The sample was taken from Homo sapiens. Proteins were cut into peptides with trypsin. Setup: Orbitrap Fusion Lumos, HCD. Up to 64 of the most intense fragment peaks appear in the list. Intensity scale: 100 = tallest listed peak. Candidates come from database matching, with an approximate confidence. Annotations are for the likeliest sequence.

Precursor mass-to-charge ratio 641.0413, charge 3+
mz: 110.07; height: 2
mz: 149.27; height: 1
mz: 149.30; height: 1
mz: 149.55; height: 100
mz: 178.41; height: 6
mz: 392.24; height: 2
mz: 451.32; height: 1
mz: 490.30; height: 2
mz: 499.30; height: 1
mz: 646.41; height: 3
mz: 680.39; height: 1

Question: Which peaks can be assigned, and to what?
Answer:
451.32	y1 +K(+304.21)
680.39	y3 +DN
646.41	b3 +(+304.21)-ILD
392.24	b4^2 +H
499.30	b6^2 +LT
490.30	b6-H2O^2
110.07	immonium H

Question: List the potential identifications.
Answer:
  (+304.21)-ILDHLTMIDNK(+304.21) 90%